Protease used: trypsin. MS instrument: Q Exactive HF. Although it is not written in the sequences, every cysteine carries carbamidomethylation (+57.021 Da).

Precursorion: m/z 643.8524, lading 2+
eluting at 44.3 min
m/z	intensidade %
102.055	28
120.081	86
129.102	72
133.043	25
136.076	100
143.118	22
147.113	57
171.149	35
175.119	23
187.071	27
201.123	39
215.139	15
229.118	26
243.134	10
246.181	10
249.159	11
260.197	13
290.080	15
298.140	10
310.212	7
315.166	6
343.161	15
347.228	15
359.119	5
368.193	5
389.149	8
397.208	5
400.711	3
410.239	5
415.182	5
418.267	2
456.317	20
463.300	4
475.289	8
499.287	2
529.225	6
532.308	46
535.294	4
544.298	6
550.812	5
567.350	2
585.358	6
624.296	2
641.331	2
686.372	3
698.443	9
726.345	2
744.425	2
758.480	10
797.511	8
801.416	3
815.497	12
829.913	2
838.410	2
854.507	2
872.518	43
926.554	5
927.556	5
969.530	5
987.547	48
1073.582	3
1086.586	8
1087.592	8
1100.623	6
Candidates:
1. ADIDGGLIGGASLK: almost certain, 99%
Modifications: none
Chemical formula: C55H95N15O20
Bond coverage: 11 of 13
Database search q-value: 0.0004
Neutral mass: 1285.690 Da
Stretches of unproven order: A1-D2
Fragment annotation:
147.113  y1
260.197  y2
347.228  y3
418.267  y4
475.289  y5
532.308  y6
758.480  y8
815.497  y9
872.518  y10
987.547  y11
1100.623  y12
187.071  b2
415.182  b4
529.225  b6
129.102  y1-18
854.507  y10-18
969.530  y11-18
624.296  b7-18
343.161  internal-IDGG